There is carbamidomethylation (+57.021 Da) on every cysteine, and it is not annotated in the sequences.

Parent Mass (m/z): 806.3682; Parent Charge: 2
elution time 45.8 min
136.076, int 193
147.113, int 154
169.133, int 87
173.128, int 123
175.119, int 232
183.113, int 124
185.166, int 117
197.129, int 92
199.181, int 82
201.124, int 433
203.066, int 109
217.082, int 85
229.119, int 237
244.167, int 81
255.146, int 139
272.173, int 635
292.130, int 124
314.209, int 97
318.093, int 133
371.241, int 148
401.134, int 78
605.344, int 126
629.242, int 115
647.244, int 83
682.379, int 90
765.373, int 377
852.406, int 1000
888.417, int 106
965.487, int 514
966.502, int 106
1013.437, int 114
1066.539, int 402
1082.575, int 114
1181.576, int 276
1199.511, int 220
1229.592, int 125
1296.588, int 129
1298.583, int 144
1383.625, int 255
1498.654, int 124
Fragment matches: {"852.406": "y7", "272.173": "y2", "965.487": "y8", "201.124": "a2", "1066.539": "y9", "765.373": "y6", "1181.576": "y10", "1383.625": "y12", "229.119": "b2", "175.119": "y1", "371.241": "y3", "255.146": "y2-NH3", "318.093": "int(N[Deamidated]SD)", "1296.588": "y11", "605.344": "y5", "1498.654": "y13", "629.242": "b6-H2O", "203.066": "int(N[Deamidated]S)", "197.129": "int(VP)", "169.133": "int(VP-CO)", "217.082": "int(N[Deamidated]T)"}
First choice: LN[Deamidated]SDN[Deamidated]TLSCSFVPR [firm, 99%]
PTMs: deamidation on N2 and deamidation on N5
Explained intensity: 71%
Neutral mass: 1610.722 Da

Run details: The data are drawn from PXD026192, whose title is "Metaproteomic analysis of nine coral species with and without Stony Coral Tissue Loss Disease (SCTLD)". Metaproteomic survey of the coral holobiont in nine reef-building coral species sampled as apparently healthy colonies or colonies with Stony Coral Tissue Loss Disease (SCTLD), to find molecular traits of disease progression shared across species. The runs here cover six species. Peptides were generated by digestion with trypsin. Run on Orbitrap Fusion Lumos.